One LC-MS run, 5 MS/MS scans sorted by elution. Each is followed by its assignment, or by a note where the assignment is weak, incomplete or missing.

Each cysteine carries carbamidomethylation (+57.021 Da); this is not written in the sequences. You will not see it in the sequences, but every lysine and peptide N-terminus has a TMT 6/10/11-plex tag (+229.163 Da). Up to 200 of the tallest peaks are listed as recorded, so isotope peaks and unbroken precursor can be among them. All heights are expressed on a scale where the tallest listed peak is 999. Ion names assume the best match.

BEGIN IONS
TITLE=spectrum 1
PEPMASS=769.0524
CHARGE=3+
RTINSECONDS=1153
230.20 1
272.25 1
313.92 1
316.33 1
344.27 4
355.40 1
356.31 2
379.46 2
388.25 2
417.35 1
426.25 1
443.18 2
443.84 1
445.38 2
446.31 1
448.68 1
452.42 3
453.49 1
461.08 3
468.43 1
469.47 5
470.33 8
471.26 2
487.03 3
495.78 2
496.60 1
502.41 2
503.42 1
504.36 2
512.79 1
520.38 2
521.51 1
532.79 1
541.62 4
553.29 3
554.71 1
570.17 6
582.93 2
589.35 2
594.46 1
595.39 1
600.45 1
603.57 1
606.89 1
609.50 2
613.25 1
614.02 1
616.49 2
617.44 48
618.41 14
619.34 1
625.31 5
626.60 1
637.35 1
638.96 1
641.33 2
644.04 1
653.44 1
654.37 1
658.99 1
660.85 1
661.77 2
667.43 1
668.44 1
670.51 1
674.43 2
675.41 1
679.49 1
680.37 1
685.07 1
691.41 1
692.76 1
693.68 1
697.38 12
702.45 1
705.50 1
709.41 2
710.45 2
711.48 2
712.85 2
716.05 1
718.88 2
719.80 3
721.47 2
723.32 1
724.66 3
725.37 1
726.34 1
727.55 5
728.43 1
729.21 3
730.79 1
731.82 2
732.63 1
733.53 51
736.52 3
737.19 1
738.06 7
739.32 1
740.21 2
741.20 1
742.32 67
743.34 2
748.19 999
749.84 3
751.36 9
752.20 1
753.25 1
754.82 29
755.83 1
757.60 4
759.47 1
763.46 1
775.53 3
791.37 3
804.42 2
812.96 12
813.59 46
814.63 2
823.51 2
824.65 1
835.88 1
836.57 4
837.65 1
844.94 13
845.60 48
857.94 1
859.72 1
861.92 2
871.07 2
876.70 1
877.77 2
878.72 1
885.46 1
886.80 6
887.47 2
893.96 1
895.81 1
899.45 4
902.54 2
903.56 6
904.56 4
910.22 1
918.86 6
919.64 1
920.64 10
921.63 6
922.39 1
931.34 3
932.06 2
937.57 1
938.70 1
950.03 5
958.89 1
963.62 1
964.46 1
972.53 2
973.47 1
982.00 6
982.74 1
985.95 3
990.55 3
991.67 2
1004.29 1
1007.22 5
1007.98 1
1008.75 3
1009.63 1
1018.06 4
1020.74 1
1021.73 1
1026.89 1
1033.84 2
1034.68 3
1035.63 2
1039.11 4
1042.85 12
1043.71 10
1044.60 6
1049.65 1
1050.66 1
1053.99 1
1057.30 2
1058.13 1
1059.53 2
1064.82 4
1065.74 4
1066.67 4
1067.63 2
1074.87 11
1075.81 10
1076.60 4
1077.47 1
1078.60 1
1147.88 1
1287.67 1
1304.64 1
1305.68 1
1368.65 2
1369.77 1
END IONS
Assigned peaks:
617.44	b4
733.53	b13²⁺
618.41	b4+i
Ranked matches:
#1 NTGN(+0.98)GTQSSM(+15.99)GSPLTRPTPR	50%

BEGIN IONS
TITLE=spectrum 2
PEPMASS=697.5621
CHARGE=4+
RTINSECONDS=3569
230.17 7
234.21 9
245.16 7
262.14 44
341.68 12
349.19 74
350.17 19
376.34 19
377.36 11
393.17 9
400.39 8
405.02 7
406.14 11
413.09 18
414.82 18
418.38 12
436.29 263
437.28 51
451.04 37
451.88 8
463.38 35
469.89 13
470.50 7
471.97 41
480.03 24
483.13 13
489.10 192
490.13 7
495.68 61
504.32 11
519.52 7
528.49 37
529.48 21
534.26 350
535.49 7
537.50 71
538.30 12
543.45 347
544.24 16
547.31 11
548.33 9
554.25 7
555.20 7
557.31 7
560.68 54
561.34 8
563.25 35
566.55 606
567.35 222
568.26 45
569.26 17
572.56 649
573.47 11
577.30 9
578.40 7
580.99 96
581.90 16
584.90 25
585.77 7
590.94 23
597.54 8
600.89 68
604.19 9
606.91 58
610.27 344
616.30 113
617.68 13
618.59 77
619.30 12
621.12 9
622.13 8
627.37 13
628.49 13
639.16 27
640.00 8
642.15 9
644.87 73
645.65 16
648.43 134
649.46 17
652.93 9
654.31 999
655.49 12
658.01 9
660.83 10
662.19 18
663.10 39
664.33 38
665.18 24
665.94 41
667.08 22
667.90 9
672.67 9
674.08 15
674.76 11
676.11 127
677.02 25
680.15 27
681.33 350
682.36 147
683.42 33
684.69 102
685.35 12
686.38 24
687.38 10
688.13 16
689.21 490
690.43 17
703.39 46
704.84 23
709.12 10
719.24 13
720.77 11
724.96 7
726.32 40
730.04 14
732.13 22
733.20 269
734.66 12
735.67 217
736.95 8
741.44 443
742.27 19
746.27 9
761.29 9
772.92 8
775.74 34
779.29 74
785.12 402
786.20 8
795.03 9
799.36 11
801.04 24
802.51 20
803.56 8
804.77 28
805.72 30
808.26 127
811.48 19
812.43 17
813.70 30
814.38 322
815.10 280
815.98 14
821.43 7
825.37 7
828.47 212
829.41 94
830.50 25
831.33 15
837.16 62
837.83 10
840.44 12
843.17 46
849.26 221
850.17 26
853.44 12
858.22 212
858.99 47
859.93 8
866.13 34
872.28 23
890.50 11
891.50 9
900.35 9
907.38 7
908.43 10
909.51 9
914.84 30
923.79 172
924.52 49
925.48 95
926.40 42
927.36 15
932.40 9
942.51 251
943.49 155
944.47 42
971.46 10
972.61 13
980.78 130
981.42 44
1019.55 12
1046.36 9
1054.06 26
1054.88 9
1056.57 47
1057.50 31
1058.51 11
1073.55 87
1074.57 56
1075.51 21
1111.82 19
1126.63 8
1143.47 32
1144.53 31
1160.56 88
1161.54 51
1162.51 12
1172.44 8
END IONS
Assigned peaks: no assignments
Ranked matches: unidentified

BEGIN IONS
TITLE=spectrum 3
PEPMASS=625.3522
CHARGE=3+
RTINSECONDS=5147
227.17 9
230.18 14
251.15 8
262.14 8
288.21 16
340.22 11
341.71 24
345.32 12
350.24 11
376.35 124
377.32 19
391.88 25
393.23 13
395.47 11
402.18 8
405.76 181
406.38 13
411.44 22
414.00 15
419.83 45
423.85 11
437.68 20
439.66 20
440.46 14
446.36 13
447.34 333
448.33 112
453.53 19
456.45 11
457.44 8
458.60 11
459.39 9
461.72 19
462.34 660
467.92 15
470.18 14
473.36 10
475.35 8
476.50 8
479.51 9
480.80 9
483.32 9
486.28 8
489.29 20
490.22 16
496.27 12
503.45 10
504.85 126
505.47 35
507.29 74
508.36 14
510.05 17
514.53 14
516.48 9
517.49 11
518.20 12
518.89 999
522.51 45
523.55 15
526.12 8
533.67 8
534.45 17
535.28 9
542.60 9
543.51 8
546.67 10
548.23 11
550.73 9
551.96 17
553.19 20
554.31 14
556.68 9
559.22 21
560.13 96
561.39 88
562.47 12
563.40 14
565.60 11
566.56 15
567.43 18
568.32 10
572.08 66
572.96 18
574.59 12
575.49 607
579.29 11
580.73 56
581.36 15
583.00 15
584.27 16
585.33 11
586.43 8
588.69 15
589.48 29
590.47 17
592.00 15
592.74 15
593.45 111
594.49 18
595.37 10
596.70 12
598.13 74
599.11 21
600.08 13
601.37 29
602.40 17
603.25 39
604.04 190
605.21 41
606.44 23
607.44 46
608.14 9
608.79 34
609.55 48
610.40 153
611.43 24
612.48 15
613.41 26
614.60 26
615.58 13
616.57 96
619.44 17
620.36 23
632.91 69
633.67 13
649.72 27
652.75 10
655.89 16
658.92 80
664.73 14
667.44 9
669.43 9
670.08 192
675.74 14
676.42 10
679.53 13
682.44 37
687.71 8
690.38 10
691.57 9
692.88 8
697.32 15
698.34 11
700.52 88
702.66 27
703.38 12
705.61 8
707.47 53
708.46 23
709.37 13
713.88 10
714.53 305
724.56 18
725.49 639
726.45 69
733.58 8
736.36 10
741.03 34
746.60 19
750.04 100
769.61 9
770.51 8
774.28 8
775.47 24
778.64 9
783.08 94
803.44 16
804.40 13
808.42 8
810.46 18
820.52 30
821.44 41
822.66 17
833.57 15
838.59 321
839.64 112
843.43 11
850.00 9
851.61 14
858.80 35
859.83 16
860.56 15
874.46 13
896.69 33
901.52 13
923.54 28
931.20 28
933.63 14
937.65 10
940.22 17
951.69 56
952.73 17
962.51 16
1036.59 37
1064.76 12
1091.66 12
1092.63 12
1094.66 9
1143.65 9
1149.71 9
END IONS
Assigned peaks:
376.35	y1 +K
447.34	y2 +A
610.40	y3 +Y
725.49	y4 +N(+0.98)
838.59	y5 +L
419.83	y5²⁺
951.69	y6 +L
682.44	b4
341.71	b4²⁺
405.76	b5²⁺ +Q
923.54	b6 +L
462.34	b6²⁺
1036.59	b7 +L
518.89	b7²⁺
575.49	b8²⁺ +L
632.91	b9²⁺ +N(+0.98)
714.53	b10²⁺ +Y
750.04	b11²⁺ +A
593.45	y3-NH3
707.47	y4-H2O
820.52	y5-H2O
377.32	y1+i
448.33	y2+i
594.49	y3-NH3+i
611.43	y3+i
726.45	y4+i
839.64	y5+i
952.73	y6+i
Ranked matches:
#1 AEHDQLLLN(+0.98)YAK	99%
Mods: deamidation on N9
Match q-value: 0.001
Source protein: Lamin-B1 (LMNB1, P20700)
Taxon: Homo sapiens

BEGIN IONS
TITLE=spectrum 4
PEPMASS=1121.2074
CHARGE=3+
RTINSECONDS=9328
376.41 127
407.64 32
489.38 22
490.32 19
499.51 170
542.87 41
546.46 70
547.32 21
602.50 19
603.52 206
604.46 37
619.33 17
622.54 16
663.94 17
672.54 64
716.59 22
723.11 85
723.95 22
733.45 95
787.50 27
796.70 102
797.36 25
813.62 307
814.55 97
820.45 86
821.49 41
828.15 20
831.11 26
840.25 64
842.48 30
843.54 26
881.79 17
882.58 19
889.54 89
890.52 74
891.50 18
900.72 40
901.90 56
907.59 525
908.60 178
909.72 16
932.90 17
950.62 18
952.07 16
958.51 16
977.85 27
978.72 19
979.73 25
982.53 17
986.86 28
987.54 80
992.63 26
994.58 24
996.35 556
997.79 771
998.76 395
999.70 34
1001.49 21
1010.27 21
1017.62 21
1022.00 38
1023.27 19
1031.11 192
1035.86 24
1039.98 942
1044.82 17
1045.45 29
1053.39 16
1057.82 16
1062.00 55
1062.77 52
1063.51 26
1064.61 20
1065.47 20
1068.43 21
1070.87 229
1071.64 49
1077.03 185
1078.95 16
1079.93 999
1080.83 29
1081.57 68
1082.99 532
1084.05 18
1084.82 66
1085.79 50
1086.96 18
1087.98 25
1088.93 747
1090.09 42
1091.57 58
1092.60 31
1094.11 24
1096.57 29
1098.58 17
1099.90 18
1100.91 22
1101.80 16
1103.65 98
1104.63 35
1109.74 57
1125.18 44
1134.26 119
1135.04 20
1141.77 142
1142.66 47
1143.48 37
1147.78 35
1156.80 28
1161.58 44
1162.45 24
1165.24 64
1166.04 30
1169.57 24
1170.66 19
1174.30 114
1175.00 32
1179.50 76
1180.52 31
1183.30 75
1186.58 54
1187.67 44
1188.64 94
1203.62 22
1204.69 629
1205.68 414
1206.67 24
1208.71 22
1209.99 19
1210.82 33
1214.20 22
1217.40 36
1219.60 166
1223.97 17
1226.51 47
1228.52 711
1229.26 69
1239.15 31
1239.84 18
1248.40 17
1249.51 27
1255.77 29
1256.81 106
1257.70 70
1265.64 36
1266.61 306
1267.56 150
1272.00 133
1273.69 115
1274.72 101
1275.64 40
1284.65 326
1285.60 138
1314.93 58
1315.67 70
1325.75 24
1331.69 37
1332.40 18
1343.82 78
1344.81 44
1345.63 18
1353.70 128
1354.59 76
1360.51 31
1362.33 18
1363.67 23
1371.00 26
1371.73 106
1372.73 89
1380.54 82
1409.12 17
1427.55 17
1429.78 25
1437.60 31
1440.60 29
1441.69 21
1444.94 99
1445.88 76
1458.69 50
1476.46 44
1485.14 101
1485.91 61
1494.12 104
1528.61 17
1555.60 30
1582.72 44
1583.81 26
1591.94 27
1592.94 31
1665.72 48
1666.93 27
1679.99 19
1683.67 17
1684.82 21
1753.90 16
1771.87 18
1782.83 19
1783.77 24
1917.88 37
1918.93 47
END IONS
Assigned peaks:
376.41	y1 +K
489.38	y2 +I
546.46	y3 +G
603.52	y4 +G
716.59	y5 +L
813.62	y6 +P
900.72	y7 +S
997.79	y8 +P
499.51	y8²⁺
1084.82	y9 +S
1141.77	y10 +G
1256.81	y11 +D
1343.82	y12 +S
723.11	y13²⁺ +T
1591.94	y14 +F
796.70	y14²⁺
996.35	y18²⁺
1079.93	y19²⁺ +S(+79.97)
1228.52	y22²⁺ +PSI
1272.00	y23²⁺ +S
733.45	b4
820.45	b5 +S
907.59	b6 +S
1091.57	b8 +PS
1204.69	b9 +I
1582.72	b12 +S(+79.97)PN
1917.88	b15 +TSF
1494.12	b27²⁺
979.73	y8-H2O
889.54	b6-H2O
987.54	b7-NH3
1273.69	b10-H3PO4
1353.70	b10-H2O
1134.26	b20-H3PO4²⁺
1174.30	b20-H2O²⁺
1380.54	b24²⁺ or y26-H3PO4²⁺
1444.94	y13 or b27-H3PO4²⁺
1088.93	precursor-H3PO4³⁺
547.32	y3+i
604.46	y4+i
814.55	y6+i
821.49	b5+i
908.60	b6+i
998.76	y8+i
1085.79	y9+i
1092.60	b8+i
1142.66	y10+i
1205.68	b9+i
1257.70	y11+i
1344.81	y12+i
1354.59	b10-H2O+i
1583.81	b12+i
1592.94	y14+i
1918.93	b15+i
Ranked matches:
#1 M(+15.99)QNNSSPSIS(+79.97)PNTSFTSDGSPSPLGGIK	65%
#2 M(+15.99)QNNSSPS(+79.97)ISPNTSFTSDGSPSPLGGIK	15%
#3 M(+15.99)QNNSS(+79.97)PSISPNTSFTSDGSPSPLGGIK	15%
Source protein: 5'-3' exoribonuclease 2 (XRN2, Q9H0D6)
Taxon: Homo sapiens

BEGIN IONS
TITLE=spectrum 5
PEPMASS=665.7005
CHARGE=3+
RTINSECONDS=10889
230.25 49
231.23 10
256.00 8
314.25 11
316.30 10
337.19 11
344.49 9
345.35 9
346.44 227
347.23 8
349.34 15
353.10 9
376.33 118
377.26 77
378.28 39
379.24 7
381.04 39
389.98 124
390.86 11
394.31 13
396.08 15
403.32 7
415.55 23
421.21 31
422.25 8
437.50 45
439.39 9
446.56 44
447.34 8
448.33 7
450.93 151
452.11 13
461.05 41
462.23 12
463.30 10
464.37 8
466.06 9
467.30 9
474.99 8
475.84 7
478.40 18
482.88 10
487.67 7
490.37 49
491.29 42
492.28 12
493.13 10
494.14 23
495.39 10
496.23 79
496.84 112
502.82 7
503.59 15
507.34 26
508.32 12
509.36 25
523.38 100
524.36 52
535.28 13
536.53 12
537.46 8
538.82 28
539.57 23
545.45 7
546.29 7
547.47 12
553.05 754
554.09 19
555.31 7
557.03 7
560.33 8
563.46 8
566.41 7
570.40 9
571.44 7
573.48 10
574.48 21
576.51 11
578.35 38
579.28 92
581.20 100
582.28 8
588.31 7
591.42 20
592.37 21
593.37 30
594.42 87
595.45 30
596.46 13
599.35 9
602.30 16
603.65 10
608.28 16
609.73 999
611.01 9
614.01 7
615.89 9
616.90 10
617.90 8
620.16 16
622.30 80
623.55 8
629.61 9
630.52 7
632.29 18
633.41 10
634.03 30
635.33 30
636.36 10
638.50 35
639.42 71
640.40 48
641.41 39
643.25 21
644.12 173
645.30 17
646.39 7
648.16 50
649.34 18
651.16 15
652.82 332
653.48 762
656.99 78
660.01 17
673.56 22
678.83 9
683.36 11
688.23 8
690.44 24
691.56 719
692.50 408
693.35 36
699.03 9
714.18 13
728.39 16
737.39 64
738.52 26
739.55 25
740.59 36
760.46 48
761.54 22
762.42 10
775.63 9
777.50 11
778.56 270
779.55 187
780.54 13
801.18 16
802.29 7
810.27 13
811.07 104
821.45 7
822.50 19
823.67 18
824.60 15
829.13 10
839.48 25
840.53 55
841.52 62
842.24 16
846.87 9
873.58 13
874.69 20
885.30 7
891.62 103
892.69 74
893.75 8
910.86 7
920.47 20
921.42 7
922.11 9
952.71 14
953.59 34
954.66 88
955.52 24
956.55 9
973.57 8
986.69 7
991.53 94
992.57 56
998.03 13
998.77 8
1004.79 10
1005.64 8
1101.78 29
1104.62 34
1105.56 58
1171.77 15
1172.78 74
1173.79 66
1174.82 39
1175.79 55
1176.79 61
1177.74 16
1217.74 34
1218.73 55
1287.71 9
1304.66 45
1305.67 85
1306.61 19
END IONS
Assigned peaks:
376.33	y1 +K
523.38	y2 +F
594.42	y3 +A
691.56	y4 +P
346.44	y4²⁺
778.56	y5 +S
389.98	y5²⁺
891.62	y6 +L
760.46	b5
920.47	b6 +C
991.53	b7 +A
1104.62	b8 +I
553.05	b8²⁺
609.73	b9²⁺ +L
1304.66	b10 +S
652.82	b10²⁺
644.12	b10-H2O²⁺
490.37	a3
595.45	y3+i
692.50	y4+i
892.69	y6+i
921.42	b6+i
992.57	b7+i
Ranked matches:
#1 GCALQ(+0.98)CAILSPAFK	80%

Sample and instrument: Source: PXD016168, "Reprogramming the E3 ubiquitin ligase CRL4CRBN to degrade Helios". Sample: Homo sapiens. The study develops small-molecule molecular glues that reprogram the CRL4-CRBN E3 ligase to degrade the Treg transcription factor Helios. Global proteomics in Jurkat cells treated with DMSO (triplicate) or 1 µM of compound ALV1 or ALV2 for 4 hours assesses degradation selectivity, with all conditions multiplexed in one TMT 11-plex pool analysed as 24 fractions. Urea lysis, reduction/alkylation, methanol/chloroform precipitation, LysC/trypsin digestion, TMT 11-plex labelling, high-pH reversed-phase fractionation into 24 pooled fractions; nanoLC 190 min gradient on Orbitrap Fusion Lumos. Sample details: run type: fraction series; strain: Jurkat; material: cells; health: T-cell acute lymphoblastic leukemia cell line; time: 4 hours; tmt channels: vehicle (DMSO) x3, ALV1 1 µM, ALV2 1 µM; fraction: 20. Proteins were cut into peptides with trypsin. These are CID spectra acquired on Orbitrap Fusion Lumos. Fragments were measured at unit resolution, so match them within 0.5 m/z.